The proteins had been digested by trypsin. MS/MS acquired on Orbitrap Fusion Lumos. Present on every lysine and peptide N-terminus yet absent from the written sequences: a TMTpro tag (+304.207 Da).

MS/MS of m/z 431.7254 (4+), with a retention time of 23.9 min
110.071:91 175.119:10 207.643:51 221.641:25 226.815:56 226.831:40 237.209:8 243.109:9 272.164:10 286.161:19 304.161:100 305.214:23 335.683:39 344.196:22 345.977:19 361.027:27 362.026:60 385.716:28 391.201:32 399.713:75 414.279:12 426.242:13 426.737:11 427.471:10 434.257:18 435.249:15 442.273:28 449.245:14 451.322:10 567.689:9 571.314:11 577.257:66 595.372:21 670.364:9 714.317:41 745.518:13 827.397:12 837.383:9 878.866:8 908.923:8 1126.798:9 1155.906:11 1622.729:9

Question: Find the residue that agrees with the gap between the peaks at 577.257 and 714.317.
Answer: gap=137.060; residue=histidine (H); residue mass=137.059

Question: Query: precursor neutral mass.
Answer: Result 1722.872 Da; calc: (m/z − 1.00728) × 4.

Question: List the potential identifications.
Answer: HNGGQVIHSADER [0.99]

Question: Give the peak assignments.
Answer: H immonium (110.071), y1 (175.119), b1++ (221.641), GGQ internal (243.109), y2 (304.161), cleaved tag (305.214), b4++ (335.683), b5-NH3++ (391.201), b5++ (399.713), a1 (414.279), prec-NH3++++ (427.471), b1 (442.273), b6++ (449.245), y5 (577.257), b4 (670.364), y6 (714.317), y7 (827.397)

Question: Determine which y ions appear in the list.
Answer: y1, y2, y5, y6 and y7.

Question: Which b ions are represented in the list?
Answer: b1, b4, b5 and b6.

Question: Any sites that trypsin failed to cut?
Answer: Missed cleavages: none.